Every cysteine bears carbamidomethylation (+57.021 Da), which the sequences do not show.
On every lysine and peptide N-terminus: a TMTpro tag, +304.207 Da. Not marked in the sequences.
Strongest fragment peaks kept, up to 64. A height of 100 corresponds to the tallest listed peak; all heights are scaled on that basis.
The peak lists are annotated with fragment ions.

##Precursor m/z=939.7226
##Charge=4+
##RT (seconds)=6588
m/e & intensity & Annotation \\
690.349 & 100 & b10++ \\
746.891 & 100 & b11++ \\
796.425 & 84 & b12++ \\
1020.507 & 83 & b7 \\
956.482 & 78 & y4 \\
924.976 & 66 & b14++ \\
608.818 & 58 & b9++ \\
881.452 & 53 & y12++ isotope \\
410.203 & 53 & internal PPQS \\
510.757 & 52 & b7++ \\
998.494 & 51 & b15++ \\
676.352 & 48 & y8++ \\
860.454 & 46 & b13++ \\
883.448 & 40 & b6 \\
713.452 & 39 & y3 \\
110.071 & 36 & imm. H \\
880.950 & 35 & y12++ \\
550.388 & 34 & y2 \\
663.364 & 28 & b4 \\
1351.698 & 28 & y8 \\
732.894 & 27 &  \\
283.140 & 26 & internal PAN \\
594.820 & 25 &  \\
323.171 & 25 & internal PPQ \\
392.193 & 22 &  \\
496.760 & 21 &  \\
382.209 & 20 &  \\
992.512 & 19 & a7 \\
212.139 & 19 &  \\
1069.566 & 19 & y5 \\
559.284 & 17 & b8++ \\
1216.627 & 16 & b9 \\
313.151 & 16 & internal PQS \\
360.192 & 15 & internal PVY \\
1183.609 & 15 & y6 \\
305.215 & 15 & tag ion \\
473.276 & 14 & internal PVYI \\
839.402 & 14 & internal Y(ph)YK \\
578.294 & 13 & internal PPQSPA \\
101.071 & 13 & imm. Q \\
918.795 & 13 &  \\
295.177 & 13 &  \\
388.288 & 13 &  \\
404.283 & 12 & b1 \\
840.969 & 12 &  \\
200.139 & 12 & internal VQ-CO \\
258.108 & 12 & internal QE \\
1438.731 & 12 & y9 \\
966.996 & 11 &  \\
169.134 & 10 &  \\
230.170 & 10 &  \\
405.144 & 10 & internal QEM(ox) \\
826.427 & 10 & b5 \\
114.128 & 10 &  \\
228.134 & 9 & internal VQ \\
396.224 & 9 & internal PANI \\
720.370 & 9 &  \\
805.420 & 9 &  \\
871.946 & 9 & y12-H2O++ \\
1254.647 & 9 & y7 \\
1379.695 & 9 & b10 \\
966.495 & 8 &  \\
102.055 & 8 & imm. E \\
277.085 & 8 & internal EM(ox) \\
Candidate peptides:
  VSGDYGHPVYIVQEM(ox)PPQSPANIY(ph)YKV (0.80)
  VSGDYGHPVYIVQEM(ox)PPQSPANIYY(ph)KV (0.15)

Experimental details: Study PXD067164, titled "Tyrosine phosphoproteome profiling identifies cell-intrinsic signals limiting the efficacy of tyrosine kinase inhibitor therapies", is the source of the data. Sample organism: Homo sapiens. The sample: material: cultured cancer cells; medium: RPMI-1640 with 10% FBS; extract: phosphotyrosine peptide immunoprecipitation then Fe-NTA enrichment. Proteins were digested with trypsin. Run on Orbitrap Exploris 480, fragmented with HCD.